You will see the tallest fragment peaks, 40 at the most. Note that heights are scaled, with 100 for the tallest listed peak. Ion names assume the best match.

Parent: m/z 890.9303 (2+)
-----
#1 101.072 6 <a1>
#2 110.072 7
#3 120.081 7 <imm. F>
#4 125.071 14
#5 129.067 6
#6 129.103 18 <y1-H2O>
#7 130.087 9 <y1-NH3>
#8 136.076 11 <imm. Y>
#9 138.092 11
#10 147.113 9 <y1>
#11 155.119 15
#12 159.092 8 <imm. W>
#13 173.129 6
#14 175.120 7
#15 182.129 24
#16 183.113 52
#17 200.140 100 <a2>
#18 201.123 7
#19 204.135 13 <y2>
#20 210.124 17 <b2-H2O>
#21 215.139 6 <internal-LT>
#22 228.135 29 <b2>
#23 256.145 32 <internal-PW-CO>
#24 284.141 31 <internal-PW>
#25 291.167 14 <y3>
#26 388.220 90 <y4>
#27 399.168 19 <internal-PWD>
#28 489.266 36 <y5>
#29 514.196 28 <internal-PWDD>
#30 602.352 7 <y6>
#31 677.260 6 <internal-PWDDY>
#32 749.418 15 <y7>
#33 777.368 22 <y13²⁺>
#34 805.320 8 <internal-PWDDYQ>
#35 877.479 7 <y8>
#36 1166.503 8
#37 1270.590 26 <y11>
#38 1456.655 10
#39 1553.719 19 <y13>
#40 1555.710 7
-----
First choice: QVPWDDYQFLTPSGK
Estimated confidence: firm
Mods: none; Chemical formula: C83H117N19O25; Calculated mass: 1779.8468 Da; Error: -0.4 ppm; Backbone bonds with an ion: 10 of 14; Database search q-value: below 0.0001; From protein: Probable oxidoreductase YyaE (yyaE, P37519); Species: Bacillus subtilis; Stretches of unproven order: Q1-V2, P3-W4, D5-Y7

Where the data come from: organism=Bacillus subtilis subsp. subtilis str. 168. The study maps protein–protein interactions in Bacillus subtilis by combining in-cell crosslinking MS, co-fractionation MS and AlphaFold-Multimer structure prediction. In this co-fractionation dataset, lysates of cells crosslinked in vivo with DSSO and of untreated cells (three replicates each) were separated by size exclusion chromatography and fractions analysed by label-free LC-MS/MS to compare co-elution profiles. Conditions of this sample: strain: 168. The enzyme used for digestion was trypsin. Run on Q Exactive.